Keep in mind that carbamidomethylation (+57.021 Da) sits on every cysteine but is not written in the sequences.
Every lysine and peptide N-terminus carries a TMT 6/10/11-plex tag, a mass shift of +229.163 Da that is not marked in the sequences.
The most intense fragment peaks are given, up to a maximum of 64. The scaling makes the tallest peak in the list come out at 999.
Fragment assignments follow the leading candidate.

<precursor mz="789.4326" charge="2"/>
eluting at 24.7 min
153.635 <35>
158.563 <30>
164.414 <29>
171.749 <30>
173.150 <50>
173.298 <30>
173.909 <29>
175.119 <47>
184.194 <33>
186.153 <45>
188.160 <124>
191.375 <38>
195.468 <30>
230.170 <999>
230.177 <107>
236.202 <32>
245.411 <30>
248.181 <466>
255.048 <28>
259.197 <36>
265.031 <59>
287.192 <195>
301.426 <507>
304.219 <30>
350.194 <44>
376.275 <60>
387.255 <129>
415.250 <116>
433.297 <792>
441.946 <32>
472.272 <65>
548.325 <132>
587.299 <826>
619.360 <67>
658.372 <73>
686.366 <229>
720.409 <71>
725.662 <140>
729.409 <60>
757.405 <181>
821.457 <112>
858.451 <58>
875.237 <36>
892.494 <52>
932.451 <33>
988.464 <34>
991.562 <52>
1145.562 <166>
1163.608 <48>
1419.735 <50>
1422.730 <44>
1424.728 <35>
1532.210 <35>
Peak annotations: whole tag at 230.170 | a(1) at 259.197 | b(1) at 287.192 | y(1) at 376.275 | a(2) at 387.255 | b(2) at 415.250 | y(2) at 433.297 | b(3) at 472.272 | y(3) at 548.325 | b(4) at 587.299 | y(4) at 619.360 | a(5) at 658.372 | b(5) at 686.366 | y(5) at 720.409 | a(6) at 729.409 | b(6) at 757.405 | y(6) at 821.457 | b(7) at 858.451 | y(7) at 892.494 | y(8) at 991.562 | b(10) at 1145.562 | y(10) at 1163.608
Candidate: GQGDVATTAN(+0.98)GK [secure, 99%]
Formula: C60[13C]8H114N16[15N]2O24; Theoretical neutral mass: 1576.8462 Da; Precursor error: +2.8 ppm; Intensity explained: 66%; Bonds covered: 11 of 11; Neutral mass: 1576.851 Da; Order not fixed by the main ion series: none

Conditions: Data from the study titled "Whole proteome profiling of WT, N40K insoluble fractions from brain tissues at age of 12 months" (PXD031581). Species: Mus musculus. Conditions of this sample: run type: fraction series; material: hippocampus; time: 12 months of age; extract: RIPA-insoluble fraction (8 M urea, 2% SDS); tmt mix: wild type and N40K transgenic; fraction: 25. enzyme=trypsin. Fragmentation was carried out by HCD, with Q Exactive HF as the instrument.